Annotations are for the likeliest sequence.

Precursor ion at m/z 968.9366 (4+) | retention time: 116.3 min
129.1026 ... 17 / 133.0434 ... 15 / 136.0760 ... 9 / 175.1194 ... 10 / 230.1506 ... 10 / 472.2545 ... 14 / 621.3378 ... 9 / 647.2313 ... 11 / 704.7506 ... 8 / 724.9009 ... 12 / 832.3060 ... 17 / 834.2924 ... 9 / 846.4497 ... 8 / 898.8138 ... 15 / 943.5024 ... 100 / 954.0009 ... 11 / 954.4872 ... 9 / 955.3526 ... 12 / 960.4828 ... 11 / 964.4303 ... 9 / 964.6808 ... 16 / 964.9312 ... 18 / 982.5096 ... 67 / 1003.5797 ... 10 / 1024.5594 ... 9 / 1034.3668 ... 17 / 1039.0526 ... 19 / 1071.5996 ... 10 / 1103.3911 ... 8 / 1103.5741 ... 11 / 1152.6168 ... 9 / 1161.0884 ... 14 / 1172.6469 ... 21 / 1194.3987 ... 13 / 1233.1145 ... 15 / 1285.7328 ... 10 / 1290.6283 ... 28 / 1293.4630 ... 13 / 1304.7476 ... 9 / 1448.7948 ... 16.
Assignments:
| m/z | ion |
|---|---|
| 175.1194 | y1+ +R |
| 621.3378 | y5+ |
| 846.4497 | y7+ +PQ |
| 943.5024 | y8+ +P |
| 472.2545 | y8++ |
| 1071.5996 | y9+ +K |
| 1172.6469 | y10+ +T |
| 1285.7328 | y11+ +I |
| 1448.7948 | y12+ +Y |
| 724.9009 | y12++ |
| 954.0009 | y16++ |
| 982.5096 | y17++ +G |
| 1039.0526 | y18++ +I |
| 1103.5741 | y19++ +E |
| 1161.0884 | y20++ +D |
| 1233.1145 | y22++ +GS |
| 1290.6283 | y23++ +D |
| 647.2313 | b5+ |
| 832.3060 | b7+ +GQ |
| 1034.3668 | b9+ +SD |
| 1194.3987 | b10+ +C[+57.0215] |
| 1293.4630 | b11+ +V |
| 704.7506 | b12++ +D |
| 834.2924 | b15++ +GSD |
| 898.8138 | b16++ +E |
| 955.3526 | b17++ +I |
| 964.4303 | precursor-H2O++++ |
| 964.6808 | precursor-NH3++++ |
| 230.1506 | TK internal |
| 133.0434 | Imm-C(cam) |
| 136.0760 | Imm-Y |
| 964.9312 | precursor-NH3++++ isotope |
Plausible peptides:
1. SFHC[+57.0215]DGQSDC[+57.0215]VDGSDEIGC[+57.0215]AQVYITKPPQPSYVR	99%
Modifications: carbamidomethylation on C4, carbamidomethylation on C10 and carbamidomethylation on C19
Formula: C163H246N46O58S3
Calculated monoisotopic mass: 3871.6876 Da
Precursor error: +7.7 ppm
Explained intensity: 87%
Backbone bonds with an ion: 19 of 33
Measured neutral mass: 3871.717 Da

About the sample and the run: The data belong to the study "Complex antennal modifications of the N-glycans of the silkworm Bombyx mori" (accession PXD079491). organism=Bombyx mori. The study characterises the N-glycome and N-glycoproteome of the silkworm Bombyx mori larvae and pupae, including virus-susceptible and virus-resistant strains, and finds glucuronylated and phosphorylcholine-modified glycans. The deposited run is a HILIC-enriched tryptic glycopeptide sample used to identify which proteins carry these glycans. The sample: extract: HILIC glycopeptide enrichment, trypsin in-solution digest. Proteins were proteolysed with trypsin. For these measurements the instrument was Q Exactive HF and fragmentation was done by HCD.